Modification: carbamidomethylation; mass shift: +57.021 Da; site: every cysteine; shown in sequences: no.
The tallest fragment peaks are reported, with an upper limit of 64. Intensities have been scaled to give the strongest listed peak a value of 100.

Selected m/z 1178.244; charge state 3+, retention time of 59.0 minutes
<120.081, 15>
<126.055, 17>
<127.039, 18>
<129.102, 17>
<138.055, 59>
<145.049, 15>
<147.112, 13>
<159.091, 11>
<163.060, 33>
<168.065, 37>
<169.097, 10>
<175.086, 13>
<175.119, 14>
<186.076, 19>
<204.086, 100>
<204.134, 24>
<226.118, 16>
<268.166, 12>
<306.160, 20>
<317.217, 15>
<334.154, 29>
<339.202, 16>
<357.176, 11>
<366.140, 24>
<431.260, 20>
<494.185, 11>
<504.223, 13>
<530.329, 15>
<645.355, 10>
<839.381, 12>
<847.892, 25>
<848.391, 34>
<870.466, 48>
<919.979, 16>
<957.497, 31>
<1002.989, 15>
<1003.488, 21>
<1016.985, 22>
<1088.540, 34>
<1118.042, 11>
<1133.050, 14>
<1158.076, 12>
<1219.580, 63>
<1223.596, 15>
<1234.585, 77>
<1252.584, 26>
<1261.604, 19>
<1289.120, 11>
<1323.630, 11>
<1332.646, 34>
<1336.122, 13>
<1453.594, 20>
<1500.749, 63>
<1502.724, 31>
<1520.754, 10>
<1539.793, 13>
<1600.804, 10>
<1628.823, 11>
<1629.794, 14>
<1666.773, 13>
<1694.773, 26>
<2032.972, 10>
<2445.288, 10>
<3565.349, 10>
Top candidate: FWCTWQTDRGDKLPLGAPALMMSPQDVNIGK 99%
Modifications: only the fixed ones; Monoisotopic mass: 3531.7101 Da; Intensity explained: 48%; Backbone bonds with an ion: 16 of 30; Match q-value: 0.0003; From protein: BnaCnng34690D protein (BnaCnng34690D, A0A078J7H4); Position in protein: 153-183; Organism: Brassica napus; Precursor neutral mass: 3531.710 Da
Labelled peaks:
<120.081, 15> = immonium F
<126.055, 17> = ?
<127.039, 18> = ?
<129.102, 17> = y1-H2O
<138.055, 59> = ?
<145.049, 15> = ?
<147.112, 13> = y1
<159.091, 11> = immonium W
<163.060, 33> = ?
<168.065, 37> = ?
<169.097, 10> = int(AP)
<175.086, 13> = ?
<175.119, 14> = ?
<186.076, 19> = ?
<204.086, 100> = ?
<204.134, 24> = y2
<226.118, 16> = int(PQ)
<268.166, 12> = int(PLG)
<306.160, 20> = a2
<317.217, 15> = y3
<334.154, 29> = b2
<339.202, 16> = int(PLGA)
<357.176, 11> = ?
<366.140, 24> = ?
<431.260, 20> = y4
<494.185, 11> = b3
<504.223, 13> = ?
<530.329, 15> = y5
<645.355, 10> = y6
<839.381, 12> = b13-NH3^2
<847.892, 25> = b13^2
<848.391, 34> = b13^2+i
<870.466, 48> = y8
<919.979, 16> = y18^2
<957.497, 31> = y9
<1002.989, 15> = ?
<1003.488, 21> = ?
<1016.985, 22> = b17^2
<1088.540, 34> = y10
<1118.042, 11> = ?
<1133.050, 14> = ?
<1158.076, 12> = ?
<1219.580, 63> = y11
<1223.596, 15> = ?
<1234.585, 77> = ?
<1252.584, 26> = ?
<1261.604, 19> = ?
<1289.120, 11> = ?
<1323.630, 11> = b23-NH3^2
<1332.646, 34> = ?
<1336.122, 13> = ?
<1453.594, 20> = b11
<1500.749, 63> = y14
<1502.724, 31> = ?
<1520.754, 10> = ?
<1539.793, 13> = ?
<1600.804, 10> = ?
<1628.823, 11> = y16
<1629.794, 14> = ?
<1666.773, 13> = a13
<1694.773, 26> = b13
<2032.972, 10> = b17
<2445.288, 10> = ?
<3565.349, 10> = ?

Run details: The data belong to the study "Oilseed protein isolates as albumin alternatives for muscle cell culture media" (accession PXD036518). Recorded for this sample: organism: Brassica napus; material: rapeseed protein isolate; extract: alkaline extraction, acid precipitation, soluble at pH 7.2, ultrafiltration 3 kDa. The protein sample was treated with trypsin for digestion. Fragmentation: HCD; instrument: Orbitrap Exploris 480.